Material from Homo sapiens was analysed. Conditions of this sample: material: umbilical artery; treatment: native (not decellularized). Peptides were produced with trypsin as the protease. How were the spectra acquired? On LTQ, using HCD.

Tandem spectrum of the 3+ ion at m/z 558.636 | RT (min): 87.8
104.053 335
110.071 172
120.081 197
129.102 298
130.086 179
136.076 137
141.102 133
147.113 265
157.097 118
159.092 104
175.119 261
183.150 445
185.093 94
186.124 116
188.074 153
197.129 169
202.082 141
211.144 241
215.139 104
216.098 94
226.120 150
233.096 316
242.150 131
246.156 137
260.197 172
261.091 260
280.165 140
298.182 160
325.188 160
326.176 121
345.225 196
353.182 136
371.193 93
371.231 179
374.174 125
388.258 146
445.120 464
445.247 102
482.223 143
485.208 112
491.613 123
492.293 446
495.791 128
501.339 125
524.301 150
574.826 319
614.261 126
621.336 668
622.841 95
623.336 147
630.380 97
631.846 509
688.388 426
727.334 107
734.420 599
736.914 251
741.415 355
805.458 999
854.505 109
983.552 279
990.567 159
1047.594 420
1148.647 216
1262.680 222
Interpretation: GGSPLNTGK[+57.0215]ALEFVAR - 0.90
Mods: carbamidomethylation on K9 | Chemical formula: C73H120N22O23 | Theoretical neutral mass: 1672.8897 Da | Backbone bonds with an ion: 13 of 15 | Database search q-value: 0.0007 | Organism: Homo sapiens | Precursor neutral mass: 1672.886 Da
Interpreted peaks:
y(7) 805.46
y(5) 621.34
y(6) 734.42
y(11)++ 631.85
y(4) 492.29
int PL-CO 183.15
y(12)++ 688.39
y(9) 1047.59
y(10)++ 574.83
y(1) 175.12
y(13)++ 736.91
int PL 211.14
y(11) 1262.68
y(10) 1148.65
imm. F 120.08
y(3) 345.23
int PLN 325.19
y(8) 990.57
y(9)++ 524.30
y(11)-NH3++ 623.34
b(3) 202.08
y(2) 246.16
y(8)++ 495.79
y(13)+++ 491.61
int SP-CO 157.10
y(11)-H2O++ 622.84
int SP 185.09
int NT 216.10